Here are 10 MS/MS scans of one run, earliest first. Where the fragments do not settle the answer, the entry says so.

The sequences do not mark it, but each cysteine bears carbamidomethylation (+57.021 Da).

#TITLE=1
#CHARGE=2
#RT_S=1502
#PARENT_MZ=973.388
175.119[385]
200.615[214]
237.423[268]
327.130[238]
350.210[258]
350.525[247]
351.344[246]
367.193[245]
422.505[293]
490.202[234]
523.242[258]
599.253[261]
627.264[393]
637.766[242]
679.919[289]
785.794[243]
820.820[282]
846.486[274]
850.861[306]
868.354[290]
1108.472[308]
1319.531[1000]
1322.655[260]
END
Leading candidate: NDPYHPDHFNCANCGK, uncertain, 60% / anything else, uncertain, 40%
Precursor neutral mass: 1944.761 Da
Identified fragments: y11 at 1319.53; b3 at 327.13; b4 at 490.20; b5 at 627.26; a5 at 599.25

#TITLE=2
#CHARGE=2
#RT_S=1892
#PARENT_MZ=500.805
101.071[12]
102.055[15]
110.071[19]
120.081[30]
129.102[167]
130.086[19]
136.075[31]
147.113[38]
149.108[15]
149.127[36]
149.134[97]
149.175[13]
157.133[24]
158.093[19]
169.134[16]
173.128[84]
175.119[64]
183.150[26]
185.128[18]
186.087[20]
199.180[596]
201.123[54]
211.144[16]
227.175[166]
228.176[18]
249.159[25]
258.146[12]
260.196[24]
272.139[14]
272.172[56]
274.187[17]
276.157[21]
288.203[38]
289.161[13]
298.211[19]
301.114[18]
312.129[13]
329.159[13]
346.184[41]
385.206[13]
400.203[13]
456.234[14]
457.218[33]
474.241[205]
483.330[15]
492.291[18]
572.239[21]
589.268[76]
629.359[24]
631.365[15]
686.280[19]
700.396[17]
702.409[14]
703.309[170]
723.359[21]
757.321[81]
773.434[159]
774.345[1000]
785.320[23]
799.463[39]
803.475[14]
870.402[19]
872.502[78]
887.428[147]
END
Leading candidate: KVAALEIEK, probable, 90%
PTMs: none
Bond coverage: 7 of 8
Precursor neutral mass: 999.595 Da
Stretches of unproven order: E6-I7
Identified fragments: y1 at 147.11; y2 at 276.16; y5 at 631.37; y6 at 702.41; y7 at 773.43; y8 at 872.50; b5 at 483.33; y1-H2O at 129.10; y1-NH3 at 130.09; y2-H2O at 258.15; b2-NH3 at 211.14; prec-NH3++ at 492.29; imm(E) at 102.06

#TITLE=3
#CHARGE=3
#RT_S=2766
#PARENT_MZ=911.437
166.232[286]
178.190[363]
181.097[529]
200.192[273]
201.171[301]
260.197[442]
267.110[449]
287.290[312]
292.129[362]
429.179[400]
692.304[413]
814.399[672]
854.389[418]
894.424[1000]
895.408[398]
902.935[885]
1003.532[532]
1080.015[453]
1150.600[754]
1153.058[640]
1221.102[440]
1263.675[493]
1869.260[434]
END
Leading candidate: YQHEQMNATHTQLFLEKDEEIK, uncertain, 60% / anything else, uncertain, 40%
Precursor neutral mass: 2731.289 Da
Identified fragments: y2 at 260.20; y8 at 1003.53; y9 at 1150.60; y10 at 1263.68; y20++ at 1221.10; y20+++ at 814.40; b2 at 292.13

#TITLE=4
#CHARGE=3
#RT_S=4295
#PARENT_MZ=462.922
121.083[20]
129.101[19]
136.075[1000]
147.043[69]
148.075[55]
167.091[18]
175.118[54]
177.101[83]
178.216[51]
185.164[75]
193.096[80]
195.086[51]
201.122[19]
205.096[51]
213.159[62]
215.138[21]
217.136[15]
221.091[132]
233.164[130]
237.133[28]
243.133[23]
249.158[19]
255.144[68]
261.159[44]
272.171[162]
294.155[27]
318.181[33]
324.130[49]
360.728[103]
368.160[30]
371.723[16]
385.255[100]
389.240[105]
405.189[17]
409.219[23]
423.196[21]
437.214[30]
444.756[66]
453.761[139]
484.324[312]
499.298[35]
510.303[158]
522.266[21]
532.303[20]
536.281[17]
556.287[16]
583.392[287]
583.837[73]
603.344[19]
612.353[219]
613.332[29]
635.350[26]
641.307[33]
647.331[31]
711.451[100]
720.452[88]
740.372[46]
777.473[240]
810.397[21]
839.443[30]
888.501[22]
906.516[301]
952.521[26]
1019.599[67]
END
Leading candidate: YGFIEGHVVIPR, secure, 99%
PTMs: none
Bond coverage: 11 of 11
Precursor neutral mass: 1385.744 Da
Stretches of unproven order: none
Identified fragments: y1 at 175.12; y2 at 272.17; y3 at 385.26; y4 at 484.32; y5 at 583.39; y6 at 720.45; y6++ at 360.73; y7 at 777.47; y7++ at 389.24; y8 at 906.52; y8++ at 453.76; y9 at 1019.60; y9++ at 510.30; y10++ at 583.84; y11++ at 612.35; b2 at 221.09; b3 at 368.16; y2-NH3 at 255.14; y8-H2O at 888.50; y8-H2O++ at 444.76; y11-H2O++ at 603.34; a2 at 193.10; int. GH-CO at 167.09; int. GF-CO at 177.10; int. VI-CO at 185.16; int. GH at 195.09; int. GF at 205.10; int. VI at 213.16; int. IE-CO at 215.14; int. FI-CO at 233.16; int. HV at 237.13; int. IE at 243.13; int. FI at 261.16; int. GHV at 294.16; int. GFI at 318.18; int. EGH at 324.13; int. EGHV at 423.20; int. IEGH at 437.21; imm(Y) at 136.08

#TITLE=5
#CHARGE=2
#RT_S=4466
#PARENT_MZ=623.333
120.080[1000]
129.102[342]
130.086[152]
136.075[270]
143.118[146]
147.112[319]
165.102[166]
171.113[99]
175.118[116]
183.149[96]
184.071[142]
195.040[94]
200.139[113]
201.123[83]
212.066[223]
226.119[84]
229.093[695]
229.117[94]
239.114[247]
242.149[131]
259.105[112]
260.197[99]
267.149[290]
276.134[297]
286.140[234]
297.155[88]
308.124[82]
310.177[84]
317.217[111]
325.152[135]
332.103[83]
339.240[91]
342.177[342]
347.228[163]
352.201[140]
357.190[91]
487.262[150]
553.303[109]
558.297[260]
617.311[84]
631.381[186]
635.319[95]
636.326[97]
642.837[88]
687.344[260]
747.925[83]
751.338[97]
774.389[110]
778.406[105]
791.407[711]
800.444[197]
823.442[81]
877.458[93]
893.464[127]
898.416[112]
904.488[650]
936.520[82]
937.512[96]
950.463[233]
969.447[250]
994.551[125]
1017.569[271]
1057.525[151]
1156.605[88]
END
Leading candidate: NNLLCNGLSLK, secure, 99%
PTMs: only the fixed ones
Bond coverage: 7 of 10
Precursor neutral mass: 1244.651 Da
Stretches of unproven order: N6-L8
Identified fragments: y1 at 147.11; y2 at 260.20; y3 at 347.23; y6 at 631.38; y7 at 791.41; y8 at 904.49; y9 at 1017.57; b2 at 229.09; b3 at 342.18; y1-H2O at 129.10; y1-NH3 at 130.09; y7-NH3 at 774.39; b2-NH3 at 212.07; b3-NH3 at 325.15; b9-NH3 at 969.45; int. CNG at 332.10
Apparently also in the isolation window: QFVPIKVEQIEAGTPGR (3+), giving y1 at 175.12; b2 at 276.13; y5 at 487.26; y6 at 558.30; y7 at 687.34; y10 at 1057.53

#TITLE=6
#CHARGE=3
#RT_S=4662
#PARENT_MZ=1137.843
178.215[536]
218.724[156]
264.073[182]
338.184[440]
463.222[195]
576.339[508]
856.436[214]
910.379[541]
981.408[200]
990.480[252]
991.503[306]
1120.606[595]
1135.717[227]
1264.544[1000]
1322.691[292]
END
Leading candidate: HLYIDNAYSSDGLNQQLSQPGEAPCEADYR, uncertain, 60% / anything else, uncertain, 40%
Precursor neutral mass: 3410.507 Da
Identified fragments: y2 at 338.18; y7 at 910.38; y8 at 981.41; y11 at 1264.54; b8 at 990.48

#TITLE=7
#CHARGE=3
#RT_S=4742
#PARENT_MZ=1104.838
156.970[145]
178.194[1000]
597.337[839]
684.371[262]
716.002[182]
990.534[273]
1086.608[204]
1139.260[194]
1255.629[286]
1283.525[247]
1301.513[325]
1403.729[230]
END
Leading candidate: VPPDGESMEEETPGSSVESLDASVQASPPQQK, uncertain, 60% / anything else, uncertain, 40%
Precursor neutral mass: 3311.492 Da
Identified fragments: y5 at 597.34; y6 at 684.37; y12 at 1255.63; b12 at 1301.51; b12-H2O at 1283.53

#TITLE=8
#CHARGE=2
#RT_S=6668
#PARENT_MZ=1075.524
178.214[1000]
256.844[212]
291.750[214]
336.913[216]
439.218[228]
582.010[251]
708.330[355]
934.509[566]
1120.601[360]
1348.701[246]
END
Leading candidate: ITENASDADLWLLNSCTVK, uncertain, 60% / anything else, uncertain, 40%
Precursor neutral mass: 2149.033 Da
Identified fragments: y6 at 708.33; y8 at 934.51; y9 at 1120.60; y11 at 1348.70

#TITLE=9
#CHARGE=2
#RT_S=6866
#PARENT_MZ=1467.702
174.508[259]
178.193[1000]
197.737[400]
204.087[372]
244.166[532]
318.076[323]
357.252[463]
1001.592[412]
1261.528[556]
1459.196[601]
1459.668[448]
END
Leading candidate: QGKPQSATDYSDPDNVDDGLFIVDIPK, uncertain, 60% / anything else, uncertain, 40%
Precursor neutral mass: 2933.389 Da
Identified fragments: y2 at 244.17; y3 at 357.25; y9 at 1001.59; b12-NH3 at 1261.53; prec-NH3++ at 1459.20

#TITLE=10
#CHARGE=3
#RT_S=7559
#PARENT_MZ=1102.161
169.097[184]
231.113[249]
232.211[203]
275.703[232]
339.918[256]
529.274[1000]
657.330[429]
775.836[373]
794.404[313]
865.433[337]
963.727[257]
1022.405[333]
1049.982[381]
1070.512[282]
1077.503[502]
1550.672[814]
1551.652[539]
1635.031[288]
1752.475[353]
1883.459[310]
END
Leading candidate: FTFPALEEDVIYDDVPCESPDAHQPGAER, uncertain, 60% / anything else, uncertain, 40%
Precursor neutral mass: 3303.461 Da
Identified fragments: y5 at 529.27; y6 at 657.33; y7 at 794.40; y8 at 865.43; y10 at 1077.50; y14 at 1550.67; y14++ at 775.84; b2-H2O at 231.11; int. PA at 169.10

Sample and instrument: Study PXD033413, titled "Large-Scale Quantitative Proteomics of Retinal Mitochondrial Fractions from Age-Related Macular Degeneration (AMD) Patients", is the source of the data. In terms of species, the sample is from Homo sapiens. Sample conditions: material: retinal pigment epithelium, organelle-enriched fraction; clinical group: no AMD (Minnesota Grading System stage 1). The protease used was trypsin. Data were collected on Orbitrap Fusion Lumos.